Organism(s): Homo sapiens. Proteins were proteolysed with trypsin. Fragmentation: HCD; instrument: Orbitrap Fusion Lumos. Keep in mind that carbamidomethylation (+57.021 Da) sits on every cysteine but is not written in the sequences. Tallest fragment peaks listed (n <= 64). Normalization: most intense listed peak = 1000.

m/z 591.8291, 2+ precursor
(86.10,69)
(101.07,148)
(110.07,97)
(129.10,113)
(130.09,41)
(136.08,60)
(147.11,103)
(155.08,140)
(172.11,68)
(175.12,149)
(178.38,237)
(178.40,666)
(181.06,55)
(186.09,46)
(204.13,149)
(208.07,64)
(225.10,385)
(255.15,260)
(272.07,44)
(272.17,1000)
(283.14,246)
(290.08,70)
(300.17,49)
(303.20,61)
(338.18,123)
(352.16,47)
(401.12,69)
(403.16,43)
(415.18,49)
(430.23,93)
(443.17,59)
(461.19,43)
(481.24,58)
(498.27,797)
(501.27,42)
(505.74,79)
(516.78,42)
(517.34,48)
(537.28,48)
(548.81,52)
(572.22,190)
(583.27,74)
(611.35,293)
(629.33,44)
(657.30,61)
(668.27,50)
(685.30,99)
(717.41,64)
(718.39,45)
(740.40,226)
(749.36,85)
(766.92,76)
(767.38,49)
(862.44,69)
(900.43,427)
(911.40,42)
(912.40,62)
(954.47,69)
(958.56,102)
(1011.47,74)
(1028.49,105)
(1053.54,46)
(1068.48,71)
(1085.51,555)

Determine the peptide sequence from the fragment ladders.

The precursor is at m/z 591.8291, its charge is 2+, and its neutral mass is 1181.644 Da.

y series, C-terminal residue first, counted from water plus a proton (19.018):
y1 147.11: +128.09 = K
y2 204.13: +57.02 = G
y3 303.20: +99.07 = V
y5 517.34: +214.14 = possibly L/I + T (order not shown)
y7 717.41: +200.07 = possibly A + E (order not shown)
y9 958.56: +241.15 = possibly L/I + Q (order not shown)
How far from the last y ion to MH+? 224.09 = possibly H + S (order not shown)

b series, read from the N-terminus, beginning at a proton (1.007):
b2 225.10: +224.09 = possibly H + S (order not shown)
b3 338.18: +113.08 = L/I
b5 537.28: +199.10 = possibly A + Q (order not shown)

Between the cleavages of b 338.18 and y 717.41, by the precursor mass: 128.07 = Q
Between the cleavages of b 537.28 and y 717.41, by the precursor mass: 71.03 = A
Between the cleavages of b 537.28 and y 517.34, by the precursor mass: 129.04 = E

Reading, N- to C-terminus: [gap 224.09]LQAE[gap 214.14]VGK (unresolved stretches are given as masses). Leu and Ile weigh the same, so both are written L.

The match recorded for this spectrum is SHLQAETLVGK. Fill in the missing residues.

224.09 = SH (calculated 224.091)
214.14 = TL (calculated 214.132)
Calculated mass 1181.640 Da; observed 1181.644 Da.

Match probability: 0.99
Ions assigned:
ion	m/z
Imm-L/I	86.10
Imm-Q	101.07
Imm-H	110.07
y1-H2O	129.10
y1-NH3	130.09
y1	147.11
y2	204.13
b2	225.10
y3	303.20
b3	338.18
y5	517.34
b5	537.28
y7	717.41
b7-H2O	749.36
b8-H2O	862.44
y9	958.56